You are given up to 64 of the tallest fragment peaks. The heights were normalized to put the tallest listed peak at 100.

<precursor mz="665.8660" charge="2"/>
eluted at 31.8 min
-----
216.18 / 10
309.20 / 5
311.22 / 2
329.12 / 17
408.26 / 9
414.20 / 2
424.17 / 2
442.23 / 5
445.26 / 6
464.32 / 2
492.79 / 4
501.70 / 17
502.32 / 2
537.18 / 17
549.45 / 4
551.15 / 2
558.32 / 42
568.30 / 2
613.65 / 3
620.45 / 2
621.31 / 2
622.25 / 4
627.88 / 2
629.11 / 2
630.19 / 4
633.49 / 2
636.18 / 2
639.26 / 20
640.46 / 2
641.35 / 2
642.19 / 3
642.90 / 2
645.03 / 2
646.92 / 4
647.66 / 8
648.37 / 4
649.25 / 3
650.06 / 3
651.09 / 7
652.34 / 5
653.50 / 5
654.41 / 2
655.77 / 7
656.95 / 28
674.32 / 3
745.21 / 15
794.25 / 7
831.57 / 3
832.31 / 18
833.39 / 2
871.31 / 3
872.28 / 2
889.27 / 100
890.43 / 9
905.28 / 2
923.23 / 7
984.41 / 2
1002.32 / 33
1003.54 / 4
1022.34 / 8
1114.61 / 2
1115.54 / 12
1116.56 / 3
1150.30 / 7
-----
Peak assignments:
309.20: y(2)
408.26: y(3)
537.18: y(4)
674.32: y(5)
745.21: y(6)
832.31: y(7)
889.27: y(8)
445.26: y(8)++
1002.32: y(9)
501.70: y(9)++
1115.54: y(10)
558.32: y(10)++
622.25: y(11)++
216.18: b(2)
329.12: b(3)
442.23: b(4)
794.25: b(8)
923.23: b(9)
1022.34: b(10)
1150.30: b(11)
871.31: y(8)-H2O
424.17: b(4)-H2O
639.26: b(7)-H2O
905.28: b(9)-H2O
656.95: precursor-H2O++
640.46: b(7)-H2O isotope
833.39: y(7) isotope
890.43: y(8) isotope
1116.56: y(10) isotope
Proposed sequence: SQLLGSAHEVQR[Label:13C(6)] (99%)
Mods: a heavy SILAC label on R12; Chemical formula: C49[13C]6H93N19O19; Precursor mass error: +5.9 ppm; Backbone bonds with an ion: 11 of 11; Protein: Spectrin alpha chain, non-erythrocytic 1 (Sptan1, P16546); Protein's organism: Mus musculus; Neutral mass: 1329.717 Da; Order not shown by the fragments: none

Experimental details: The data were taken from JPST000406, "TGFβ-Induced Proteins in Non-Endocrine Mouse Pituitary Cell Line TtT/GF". Organism of origin: Mus musculus. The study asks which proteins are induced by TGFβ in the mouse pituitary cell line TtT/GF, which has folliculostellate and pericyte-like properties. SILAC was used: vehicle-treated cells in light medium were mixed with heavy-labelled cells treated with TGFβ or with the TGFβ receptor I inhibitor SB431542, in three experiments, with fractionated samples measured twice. Recorded for this sample: strain: TtT/GF; material: cultured cells; silac mix: vehicle (light) and SB431542 TGFβ receptor I inhibitor (heavy); fraction: fraction 14. Protease: trypsin. Instrument | LTQ Orbitrap. Fragments were measured at unit resolution, so match them within 0.5 m/z.